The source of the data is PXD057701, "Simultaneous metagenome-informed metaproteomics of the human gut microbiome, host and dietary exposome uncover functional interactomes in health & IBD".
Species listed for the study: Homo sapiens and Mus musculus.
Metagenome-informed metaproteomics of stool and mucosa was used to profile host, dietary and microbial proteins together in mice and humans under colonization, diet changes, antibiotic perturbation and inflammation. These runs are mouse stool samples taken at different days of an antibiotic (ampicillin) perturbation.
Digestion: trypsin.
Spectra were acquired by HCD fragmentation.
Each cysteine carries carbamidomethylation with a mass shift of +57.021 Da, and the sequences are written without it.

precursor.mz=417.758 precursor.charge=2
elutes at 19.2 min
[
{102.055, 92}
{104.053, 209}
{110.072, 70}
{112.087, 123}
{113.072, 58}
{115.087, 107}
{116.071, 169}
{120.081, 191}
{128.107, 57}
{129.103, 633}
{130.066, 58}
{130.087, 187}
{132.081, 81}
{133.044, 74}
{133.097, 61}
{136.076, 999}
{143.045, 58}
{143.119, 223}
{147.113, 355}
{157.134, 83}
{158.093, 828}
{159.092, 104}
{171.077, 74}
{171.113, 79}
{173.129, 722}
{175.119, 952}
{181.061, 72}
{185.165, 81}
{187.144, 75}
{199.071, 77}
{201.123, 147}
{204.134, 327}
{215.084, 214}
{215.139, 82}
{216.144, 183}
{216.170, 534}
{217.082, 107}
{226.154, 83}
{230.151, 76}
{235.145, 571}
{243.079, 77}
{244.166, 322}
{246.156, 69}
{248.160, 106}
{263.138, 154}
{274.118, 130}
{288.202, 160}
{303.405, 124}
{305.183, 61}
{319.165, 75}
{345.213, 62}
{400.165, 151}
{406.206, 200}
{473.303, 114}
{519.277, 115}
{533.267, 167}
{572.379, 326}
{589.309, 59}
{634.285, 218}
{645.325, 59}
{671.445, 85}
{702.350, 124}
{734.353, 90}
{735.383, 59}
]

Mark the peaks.
147.11	y1 +K
244.17	y2 +P
473.30	y4 +TK
572.38	y5 +V
671.45	y6 +V
263.14	b2 +YV
129.10	y1-H2O
130.09	y1-NH3
226.15	y2-H2O
235.15	a2
136.08	immonium Y

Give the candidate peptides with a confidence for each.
{"YVVTKPK": "98%"}